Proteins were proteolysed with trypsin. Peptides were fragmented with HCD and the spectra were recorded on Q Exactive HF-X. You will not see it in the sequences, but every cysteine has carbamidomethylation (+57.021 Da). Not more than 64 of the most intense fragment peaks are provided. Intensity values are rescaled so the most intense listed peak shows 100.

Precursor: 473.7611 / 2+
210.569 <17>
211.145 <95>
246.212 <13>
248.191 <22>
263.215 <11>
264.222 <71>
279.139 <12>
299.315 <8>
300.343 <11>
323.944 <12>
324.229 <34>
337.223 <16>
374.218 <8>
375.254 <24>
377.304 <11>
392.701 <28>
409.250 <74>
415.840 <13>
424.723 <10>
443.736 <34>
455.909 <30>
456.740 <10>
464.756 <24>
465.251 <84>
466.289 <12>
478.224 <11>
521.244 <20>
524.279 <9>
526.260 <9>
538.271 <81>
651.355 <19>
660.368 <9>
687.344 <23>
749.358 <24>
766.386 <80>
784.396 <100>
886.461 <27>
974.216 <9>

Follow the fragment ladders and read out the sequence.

Charge 2+ and m/z 473.7611 put the neutral mass of the precursor at 945.508 Da.

Starting from water plus a proton (19.018), the y series reads from the C-terminus:
y(n) 409.250: +390.232 = a gap, not read here
y(n) 524.279: +115.029 = D
y(n) 687.344: +163.065 = Y
y(n) 784.396: +97.052 = P
From the end of the y ladder to the whole peptide (MH+): 162.12 = R(+6.02)

From a start of one proton (1.007), the b ions read from the N-terminal end:
b(n) 538.271: +537.264 = a gap, not read here
b(n) 651.355: +113.084 = L/I
b(n) 766.386: +115.031 = D
MH+ minus water minus the last b ion: 162.12 = R(+6.02)

This spectrum was matched to R(+6.02)PYDLDR(+6.02), which has a computed mass of 945.507 Da. The ladders do not distinguish L from I.

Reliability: firm
Ion assignments: 279.139 (y2-NH3), 392.701 (y6++), 409.250 (y3), 464.756 (p-H2O++), 465.251 (p-NH3++), 521.244 (b4-NH3), 524.279 (y4), 538.271 (b4), 651.355 (b5), 687.344 (y5), 749.358 (b6-NH3), 766.386 (b6), 784.396 (y6)